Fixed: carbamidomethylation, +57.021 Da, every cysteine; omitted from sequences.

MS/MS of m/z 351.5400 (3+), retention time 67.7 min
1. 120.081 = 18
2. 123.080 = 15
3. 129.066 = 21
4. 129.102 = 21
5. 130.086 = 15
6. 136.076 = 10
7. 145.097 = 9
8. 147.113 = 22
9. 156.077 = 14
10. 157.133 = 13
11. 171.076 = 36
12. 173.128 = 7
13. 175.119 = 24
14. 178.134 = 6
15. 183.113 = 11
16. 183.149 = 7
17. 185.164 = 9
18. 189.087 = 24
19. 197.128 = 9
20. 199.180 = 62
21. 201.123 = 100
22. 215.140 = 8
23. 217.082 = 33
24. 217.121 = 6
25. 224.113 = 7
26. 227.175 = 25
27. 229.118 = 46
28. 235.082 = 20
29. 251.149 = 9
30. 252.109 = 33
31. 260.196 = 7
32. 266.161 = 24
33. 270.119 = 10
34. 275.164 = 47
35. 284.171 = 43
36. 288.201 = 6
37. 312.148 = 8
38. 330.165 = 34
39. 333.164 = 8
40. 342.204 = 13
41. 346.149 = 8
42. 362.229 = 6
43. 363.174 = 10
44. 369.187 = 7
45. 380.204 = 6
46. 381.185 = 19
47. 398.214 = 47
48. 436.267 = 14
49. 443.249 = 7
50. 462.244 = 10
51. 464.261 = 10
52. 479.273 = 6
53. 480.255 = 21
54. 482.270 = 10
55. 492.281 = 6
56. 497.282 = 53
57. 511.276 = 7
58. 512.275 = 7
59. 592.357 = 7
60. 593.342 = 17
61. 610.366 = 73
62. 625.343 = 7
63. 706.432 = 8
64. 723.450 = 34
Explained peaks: 147.11 = y1 +K | 284.17 = y2 +H | 398.21 = y3 +N | 497.28 = y4 +V | 610.37 = y5 +L | 723.45 = y6 +L | 362.23 = y6^2 | 217.08 = b2 +TD | 330.17 = b3 +L | 443.25 = b4 +L | 129.10 = y1-H2O | 130.09 = y1-NH3 | 266.16 = y2-H2O | 380.20 = y3-H2O | 381.19 = y3-NH3 | 479.27 = y4-H2O | 480.26 = y4-NH3 | 593.34 = y5-NH3 | 189.09 = a2 | 342.20 = int(DLL) | 464.26 = int(LVNH)
Best hit: TDLLLVNHK
Estimated confidence: confident, 99%
Source protein: Lysine-specific demethylase 6A (KDM6A, O15550)
Protein positions: 868-876
Precursor neutral mass: 1051.598 Da
Residues whose order the peaks leave open: T1-D2

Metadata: Species of origin: Homo sapiens. Sample details: run type: fraction series; strain: HEK293; material: cells; dose: 250 µg peptide; fraction: 06. The digestion used trypsin. Dissociation method: HCD.